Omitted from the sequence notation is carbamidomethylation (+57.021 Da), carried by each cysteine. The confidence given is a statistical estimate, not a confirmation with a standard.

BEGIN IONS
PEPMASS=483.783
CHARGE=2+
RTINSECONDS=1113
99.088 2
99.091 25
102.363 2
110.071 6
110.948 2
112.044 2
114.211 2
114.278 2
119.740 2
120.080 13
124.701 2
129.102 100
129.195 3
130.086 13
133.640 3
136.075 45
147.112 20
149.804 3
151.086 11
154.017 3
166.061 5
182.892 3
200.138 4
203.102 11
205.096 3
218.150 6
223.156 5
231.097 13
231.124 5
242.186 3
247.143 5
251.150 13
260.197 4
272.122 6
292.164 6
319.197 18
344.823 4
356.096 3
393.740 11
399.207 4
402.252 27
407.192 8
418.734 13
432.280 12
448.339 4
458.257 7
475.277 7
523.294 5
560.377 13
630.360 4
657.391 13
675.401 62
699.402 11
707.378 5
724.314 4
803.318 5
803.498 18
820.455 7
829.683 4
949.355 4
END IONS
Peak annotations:
147.112 y1
218.150 y2
319.197 y3
432.280 y4
560.377 y5
675.401 y6
803.498 y7
402.252 y7(2+)
292.164 b2
407.192 b3
820.455 b7
129.102 y1-18
130.086 y1-17
200.138 y2-18
657.391 y6-18
393.740 y7-17(2+)
630.360 b5-18
242.186 int. KL
458.257 int. DKLT
136.075 Imm-Y
First choice: YKDKLTAK
Confidence in the match: very strong, 99%
Modified residues: none | Share of listed intensity explained: 64% | Bonds covered: 7 of 7 | Order not shown by the fragments: none

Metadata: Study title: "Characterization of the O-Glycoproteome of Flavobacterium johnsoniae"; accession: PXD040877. Sample species: Flavobacterium johnsoniae UW101. Recorded for this sample: strain: UW101; extract: SDS-PAGE gel bands, trypsin digest. The peptides result from digestion with trypsin. Acquisition instrument: Orbitrap Fusion Lumos.